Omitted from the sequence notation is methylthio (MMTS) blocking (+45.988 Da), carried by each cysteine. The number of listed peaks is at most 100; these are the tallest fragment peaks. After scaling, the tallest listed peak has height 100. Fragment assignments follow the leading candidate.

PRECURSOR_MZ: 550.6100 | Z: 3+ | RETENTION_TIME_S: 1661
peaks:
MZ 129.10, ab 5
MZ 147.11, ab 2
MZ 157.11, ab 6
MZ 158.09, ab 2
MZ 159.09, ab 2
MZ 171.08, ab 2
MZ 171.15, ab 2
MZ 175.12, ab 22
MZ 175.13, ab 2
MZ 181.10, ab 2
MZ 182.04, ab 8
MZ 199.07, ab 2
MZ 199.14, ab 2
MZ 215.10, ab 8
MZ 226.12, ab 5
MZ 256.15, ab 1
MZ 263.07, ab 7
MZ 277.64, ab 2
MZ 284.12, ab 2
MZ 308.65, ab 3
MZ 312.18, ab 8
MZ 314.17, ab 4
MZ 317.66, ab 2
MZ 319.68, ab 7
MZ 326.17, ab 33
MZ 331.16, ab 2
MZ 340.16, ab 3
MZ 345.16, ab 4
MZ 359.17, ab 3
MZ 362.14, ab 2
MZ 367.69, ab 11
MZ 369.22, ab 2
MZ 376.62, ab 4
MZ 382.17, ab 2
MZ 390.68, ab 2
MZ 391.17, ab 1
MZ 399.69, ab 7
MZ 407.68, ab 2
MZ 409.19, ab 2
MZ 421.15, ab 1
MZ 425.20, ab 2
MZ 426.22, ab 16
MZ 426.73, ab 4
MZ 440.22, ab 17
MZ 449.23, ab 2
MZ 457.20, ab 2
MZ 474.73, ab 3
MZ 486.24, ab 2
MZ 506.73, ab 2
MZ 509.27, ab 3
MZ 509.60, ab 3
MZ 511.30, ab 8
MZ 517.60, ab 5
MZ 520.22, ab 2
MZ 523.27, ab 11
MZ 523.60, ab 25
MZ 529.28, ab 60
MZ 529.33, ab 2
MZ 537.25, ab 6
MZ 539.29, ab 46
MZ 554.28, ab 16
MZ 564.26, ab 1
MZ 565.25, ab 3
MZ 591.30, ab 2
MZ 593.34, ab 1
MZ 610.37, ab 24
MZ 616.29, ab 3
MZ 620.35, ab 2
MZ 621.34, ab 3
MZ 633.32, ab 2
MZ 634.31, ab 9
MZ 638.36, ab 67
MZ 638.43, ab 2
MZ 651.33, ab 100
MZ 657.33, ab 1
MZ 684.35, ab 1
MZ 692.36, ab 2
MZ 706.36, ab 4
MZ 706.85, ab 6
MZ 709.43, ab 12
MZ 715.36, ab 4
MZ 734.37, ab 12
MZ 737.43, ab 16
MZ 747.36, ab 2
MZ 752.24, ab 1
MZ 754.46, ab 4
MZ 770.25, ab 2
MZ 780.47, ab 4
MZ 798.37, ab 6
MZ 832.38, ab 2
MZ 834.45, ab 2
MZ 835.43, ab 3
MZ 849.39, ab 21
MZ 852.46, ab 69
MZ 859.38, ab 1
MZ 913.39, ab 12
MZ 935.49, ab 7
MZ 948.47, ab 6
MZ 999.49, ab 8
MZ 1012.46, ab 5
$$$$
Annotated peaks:
651.33: y5
852.46: b8
638.36: b6
529.28: precursor-CH4SO^3+
539.29: b5
326.17: y5^2+
610.37: a6
175.12: y1
849.39: y7-CH4SO
440.22: b4
426.22: y3
737.43: b7
554.28: y4
734.37: y6-CH4SO
709.43: a7
913.39: y7
367.69: y6-CH4SO^2+
634.31: y5-NH3
312.18: y2
999.49: b9
511.30: a5
215.10: internal VD
935.49: b9-CH4SO
399.69: y6^2+
263.07: internal DM(ox)
319.68: b6^2+
157.11: y1-H2O
798.37: y6
948.47: y8-CH4SO
537.25: y4-NH3
226.12: internal PQ
1012.46: y8
426.73: b8^2+
715.36: y13-CH4SO^2+
314.17: internal VVD
340.16: internal PQN
835.43: b8-NH3
621.34: b6-NH3
474.73: y8-CH4SO^2+
362.14: internal VDM(ox)
834.45: b8-H2O
158.09: y1-NH3
409.19: y3-NH3
506.73: y8^2+
171.15: internal VV-CO
457.20: y7^2+
369.22: b7^2+
317.66: y5-NH3^2+
425.20: y7-CH4SO^2+
747.36: y13^2+
284.12: internal PGE
277.64: y4^2+
199.14: internal VV
620.35: b6-H2O
391.17: y6-NH3^2+
Candidate: RPGEVVVDM(ox)PQNHR
Estimated confidence: 0.99
Other candidates: none in contention
Intensity explained: 83%
Organism: Marchantia polymorpha
Neutral mass: 1648.808 Da

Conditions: The sample analysed here came from Marchantia polymorpha. The digestion used trypsin. Instrument: Orbitrap Exploris 480; fragmentation: HCD.